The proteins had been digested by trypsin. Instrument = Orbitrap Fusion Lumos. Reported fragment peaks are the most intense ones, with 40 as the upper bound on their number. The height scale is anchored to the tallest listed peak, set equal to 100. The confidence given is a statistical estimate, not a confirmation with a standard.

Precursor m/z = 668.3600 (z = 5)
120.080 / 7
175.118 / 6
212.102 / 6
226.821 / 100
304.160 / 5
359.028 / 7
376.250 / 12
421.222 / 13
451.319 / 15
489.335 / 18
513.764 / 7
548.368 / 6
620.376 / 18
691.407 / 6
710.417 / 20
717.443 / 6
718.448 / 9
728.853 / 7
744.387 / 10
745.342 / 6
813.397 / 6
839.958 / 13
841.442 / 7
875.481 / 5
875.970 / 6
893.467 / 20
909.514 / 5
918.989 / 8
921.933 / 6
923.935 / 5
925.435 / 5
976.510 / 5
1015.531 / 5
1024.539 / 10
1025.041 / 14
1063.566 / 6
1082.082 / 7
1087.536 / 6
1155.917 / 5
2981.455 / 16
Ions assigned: 175.118 is y1, 304.160 is y2, 744.387 is y6, 841.442 is y7, 421.222 is y7(2+), 710.417 is y12(2+), 839.958 is y15(2+), 875.481 is y16(2+), 918.989 is y17(2+), 1024.539 is y19(2+), 376.250 is b1, 489.335 is b2, 620.376 is b3, 691.407 is b4, 893.467 is b6, 1063.566 is b8, 1015.531 is y19-H2O(2+), 212.102 is NP internal, 1025.041 is y19(2+) iso1
Putative IDs:
- [TMTpro]-AIMASDLGLNPNSAGSDIRVPLPPLTEER - 99%
PTMs: a TMTpro tag on the N-terminus | Molecular formula: C138[13C]7H242N38[15N]2O47S | Precursor error: -1.1 ppm | Explained intensity: 46% | Backbone bonds with an ion: 15 of 28 | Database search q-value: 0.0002